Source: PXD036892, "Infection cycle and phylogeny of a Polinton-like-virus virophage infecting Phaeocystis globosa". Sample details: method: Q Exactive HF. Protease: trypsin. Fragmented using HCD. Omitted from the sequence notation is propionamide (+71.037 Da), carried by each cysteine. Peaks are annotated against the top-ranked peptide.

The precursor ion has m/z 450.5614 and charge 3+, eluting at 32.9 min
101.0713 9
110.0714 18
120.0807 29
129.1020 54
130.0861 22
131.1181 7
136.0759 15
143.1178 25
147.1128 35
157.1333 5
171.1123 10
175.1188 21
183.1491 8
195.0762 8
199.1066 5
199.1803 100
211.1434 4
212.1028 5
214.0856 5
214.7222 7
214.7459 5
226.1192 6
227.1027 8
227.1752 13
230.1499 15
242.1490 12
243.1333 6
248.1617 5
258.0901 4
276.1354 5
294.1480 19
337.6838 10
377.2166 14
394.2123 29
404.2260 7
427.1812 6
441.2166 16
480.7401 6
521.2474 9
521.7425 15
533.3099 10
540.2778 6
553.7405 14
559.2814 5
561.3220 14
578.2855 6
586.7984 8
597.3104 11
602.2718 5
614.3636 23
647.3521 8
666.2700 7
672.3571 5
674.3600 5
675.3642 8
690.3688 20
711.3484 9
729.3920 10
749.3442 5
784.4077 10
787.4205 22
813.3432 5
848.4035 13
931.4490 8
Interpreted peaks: 147.1128 -> y1, 294.1480 -> y2, 441.2166 -> y3, 597.3104 -> y5, 711.3484 -> y6, 848.4035 -> y7, 227.1752 -> b2, 129.1020 -> y1-H2O, 130.0861 -> y1-NH3, 230.1499 -> y2-CH4SO, 276.1354 -> y2-H2O, 377.2166 -> y3-CH4SO, 533.3099 -> y5-CH4SO, 647.3521 -> y6-CH4SO, 784.4077 -> y7-CH4SO, 931.4490 -> y8-CH4SO, 553.7405 -> y9-NH3++, 199.1803 -> a2, 101.0713 -> imm(Q), 110.0714 -> imm(H), 120.0807 -> imm(F)
Possible peptides:
#1 LLQM[+15.9949]HNGVFM[+15.9949]K, confident, 99%
Theoretical neutral mass: 1348.6632 Da; Error: -0.6 ppm; Explained intensity: 52%; Source protein: Ribosomal protein L30 ferredoxin-like fold domain-containing protein (PCOR1465_LOCUS1359, A0A6T5UV82); Residues: 111-121; Observed mass: 1348.662 Da